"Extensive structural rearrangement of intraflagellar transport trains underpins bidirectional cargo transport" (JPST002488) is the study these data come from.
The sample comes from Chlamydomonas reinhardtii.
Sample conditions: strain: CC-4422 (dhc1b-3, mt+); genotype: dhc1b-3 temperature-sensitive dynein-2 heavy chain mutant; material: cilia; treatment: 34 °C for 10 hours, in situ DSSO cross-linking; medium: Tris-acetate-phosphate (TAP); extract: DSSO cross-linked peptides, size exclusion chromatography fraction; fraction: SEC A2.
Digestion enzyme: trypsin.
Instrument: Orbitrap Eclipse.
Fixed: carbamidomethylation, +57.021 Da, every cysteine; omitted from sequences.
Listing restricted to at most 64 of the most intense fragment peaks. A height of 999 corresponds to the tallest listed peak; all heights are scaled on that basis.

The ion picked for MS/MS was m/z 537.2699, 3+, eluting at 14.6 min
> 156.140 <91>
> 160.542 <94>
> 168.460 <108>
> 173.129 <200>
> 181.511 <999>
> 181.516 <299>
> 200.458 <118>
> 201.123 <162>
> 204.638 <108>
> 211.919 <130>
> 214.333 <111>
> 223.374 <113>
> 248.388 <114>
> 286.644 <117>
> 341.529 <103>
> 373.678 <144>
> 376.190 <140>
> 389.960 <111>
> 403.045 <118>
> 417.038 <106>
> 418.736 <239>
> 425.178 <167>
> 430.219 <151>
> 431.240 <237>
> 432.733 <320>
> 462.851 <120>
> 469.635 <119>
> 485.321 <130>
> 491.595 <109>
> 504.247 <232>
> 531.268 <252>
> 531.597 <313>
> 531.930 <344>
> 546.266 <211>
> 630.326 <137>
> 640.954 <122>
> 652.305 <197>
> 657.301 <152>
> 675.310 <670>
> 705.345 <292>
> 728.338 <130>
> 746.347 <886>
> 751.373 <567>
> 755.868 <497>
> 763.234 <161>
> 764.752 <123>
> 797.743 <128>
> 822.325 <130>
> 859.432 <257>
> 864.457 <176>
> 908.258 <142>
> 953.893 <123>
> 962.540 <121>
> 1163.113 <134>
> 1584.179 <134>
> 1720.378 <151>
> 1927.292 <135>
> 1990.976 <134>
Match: VTGHELNLAEDHFK 99%
Chemical formula: C71H108N20O23
Calculated monoisotopic mass: 1608.7896 Da
Precursor mass error: -1.1 ppm
Intensity explained: 54%
Backbone bonds with an ion: 7 of 13
Source protein: Dynein gamma chain, flagellar outer arm (ODA2, Q39575)
Measured neutral mass: 1608.788 Da
Peak assignments:
> 156.140 <91> none
> 160.542 <94> none
> 168.460 <108> none
> 173.129 <200> a2
> 181.511 <999> none
> 181.516 <299> none
> 200.458 <118> none
> 201.123 <162> b2
> 204.638 <108> none
> 211.919 <130> none
> 214.333 <111> none
> 223.374 <113> none
> 248.388 <114> none
> 286.644 <117> none
> 341.529 <103> none
> 373.678 <144> y6(2+)
> 376.190 <140> b7(2+)
> 389.960 <111> none
> 403.045 <118> none
> 417.038 <106> none
> 418.736 <239> none
> 425.178 <167> internal TGHE
> 430.219 <151> y7(2+)
> 431.240 <237> y3
> 432.733 <320> b8(2+)
> 462.851 <120> none
> 469.635 <119> none
> 485.321 <130> none
> 491.595 <109> none
> 504.247 <232> y13(3+)
> 531.268 <252> parent-H2O(3+)
> 531.597 <313> parent-NH3(3+)
> 531.930 <344> parent-NH3(3+) iso1
> 546.266 <211> y4
> 630.326 <137> none
> 640.954 <122> none
> 652.305 <197> none
> 657.301 <152> y5-H2O
> 675.310 <670> y5
> 705.345 <292> y12(2+)
> 728.338 <130> y6-H2O
> 746.347 <886> y6
> 751.373 <567> b7
> 755.868 <497> y13(2+)
> 763.234 <161> none
> 764.752 <123> none
> 797.743 <128> none
> 822.325 <130> none
> 859.432 <257> y7
> 864.457 <176> b8
> 908.258 <142> none
> 953.893 <123> none
> 962.540 <121> none
> 1163.113 <134> none
> 1584.179 <134> none
> 1720.378 <151> none
> 1927.292 <135> none
> 1990.976 <134> none